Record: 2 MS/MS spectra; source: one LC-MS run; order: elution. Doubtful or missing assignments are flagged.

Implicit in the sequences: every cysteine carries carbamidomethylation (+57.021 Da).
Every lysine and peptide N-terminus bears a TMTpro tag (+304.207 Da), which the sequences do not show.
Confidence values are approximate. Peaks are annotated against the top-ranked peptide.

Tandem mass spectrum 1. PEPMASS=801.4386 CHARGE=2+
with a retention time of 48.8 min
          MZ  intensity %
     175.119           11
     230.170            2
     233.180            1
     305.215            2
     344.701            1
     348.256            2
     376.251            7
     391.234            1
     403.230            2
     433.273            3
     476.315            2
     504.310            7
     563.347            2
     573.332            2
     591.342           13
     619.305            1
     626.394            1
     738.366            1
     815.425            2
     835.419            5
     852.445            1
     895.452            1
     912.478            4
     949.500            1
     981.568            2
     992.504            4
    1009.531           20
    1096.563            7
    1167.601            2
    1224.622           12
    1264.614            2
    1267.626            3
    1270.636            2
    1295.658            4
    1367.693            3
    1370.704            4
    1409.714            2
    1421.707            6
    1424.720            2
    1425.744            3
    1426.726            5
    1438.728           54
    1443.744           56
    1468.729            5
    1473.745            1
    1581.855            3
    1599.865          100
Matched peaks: none made
Ranked matches: no reliable match
Measured neutral mass: 1600.863 Da

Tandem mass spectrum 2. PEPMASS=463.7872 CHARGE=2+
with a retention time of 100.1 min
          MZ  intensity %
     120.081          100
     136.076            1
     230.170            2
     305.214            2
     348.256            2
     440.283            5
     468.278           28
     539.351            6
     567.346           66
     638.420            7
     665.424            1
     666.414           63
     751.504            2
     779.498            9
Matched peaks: none made
Ranked matches: unassigned
Measured neutral mass: 925.560 Da

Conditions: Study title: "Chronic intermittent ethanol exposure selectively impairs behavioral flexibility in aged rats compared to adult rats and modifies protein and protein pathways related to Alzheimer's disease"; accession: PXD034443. Sample species: Rattus norvegicus. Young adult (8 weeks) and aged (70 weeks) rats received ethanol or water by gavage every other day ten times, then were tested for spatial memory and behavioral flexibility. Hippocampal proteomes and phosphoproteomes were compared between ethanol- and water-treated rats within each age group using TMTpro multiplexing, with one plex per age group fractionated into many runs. Experimental condition: material: hippocampus; time: young adult (8 weeks old at start); tmt mix: ethanol gavage and water gavage rats; fraction: 14. Peptides were generated by digestion with trypsin. Acquisition instrument: Q Exactive HF.